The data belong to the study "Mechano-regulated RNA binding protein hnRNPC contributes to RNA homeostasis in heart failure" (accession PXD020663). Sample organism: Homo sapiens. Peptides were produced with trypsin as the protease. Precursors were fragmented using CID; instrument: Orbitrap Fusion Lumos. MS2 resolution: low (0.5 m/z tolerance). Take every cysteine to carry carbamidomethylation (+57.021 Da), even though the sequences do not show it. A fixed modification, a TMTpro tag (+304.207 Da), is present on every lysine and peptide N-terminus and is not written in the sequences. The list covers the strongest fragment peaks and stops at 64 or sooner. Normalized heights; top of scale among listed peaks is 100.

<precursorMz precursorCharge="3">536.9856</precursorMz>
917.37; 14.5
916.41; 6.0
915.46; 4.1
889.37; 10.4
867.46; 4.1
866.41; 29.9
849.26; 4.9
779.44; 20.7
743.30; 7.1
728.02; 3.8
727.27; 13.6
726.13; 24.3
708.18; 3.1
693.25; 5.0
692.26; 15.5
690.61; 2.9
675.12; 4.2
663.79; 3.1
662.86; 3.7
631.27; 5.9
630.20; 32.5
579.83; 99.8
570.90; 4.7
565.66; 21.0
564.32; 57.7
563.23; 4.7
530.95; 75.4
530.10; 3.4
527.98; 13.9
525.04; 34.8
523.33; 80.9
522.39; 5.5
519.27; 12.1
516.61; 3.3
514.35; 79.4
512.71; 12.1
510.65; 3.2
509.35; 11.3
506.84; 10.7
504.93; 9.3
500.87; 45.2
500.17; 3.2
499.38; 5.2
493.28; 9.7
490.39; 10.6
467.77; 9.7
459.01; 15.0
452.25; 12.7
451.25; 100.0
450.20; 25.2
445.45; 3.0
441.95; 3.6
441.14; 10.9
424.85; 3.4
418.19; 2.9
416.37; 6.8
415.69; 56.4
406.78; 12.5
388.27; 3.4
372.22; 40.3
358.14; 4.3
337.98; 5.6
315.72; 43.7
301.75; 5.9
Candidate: GMHISSQIK
Confidence in the match: confident, 99%
Modifications: only the fixed ones
Elemental formula: C58[13C]14H123N15[15N]4O19S
Calculated mass: 1607.9314 Da
Intensity explained: 71%
Bond coverage: 7 of 8
Source protein: Titin (TTN, Q8WZ42)
Position in protein: 784-792
Stretches of unproven order: G1-M2
Annotated peaks: {"b3^2": 315.72, "b4^2": 372.22, "b5-H2O^2": 406.78, "b5^2": 415.69, "b6-H2O^2": 450.20, "y1": 451.25, "y1 13C": 452.25, "b6^2": 459.01, "y6^2": 490.39, "b2": 493.28, "b7-H2O^2": 514.35, "b7^2": 523.33, "p-H2O^3": 530.95, "y2": 564.32, "b8^2": 579.83, "b3": 630.20, "b3 13C": 631.27, "y3": 692.26, "y3 13C": 693.25, "b4": 743.30, "y4": 779.44, "y5": 866.41, "y5 13C": 867.46, "b6": 917.37}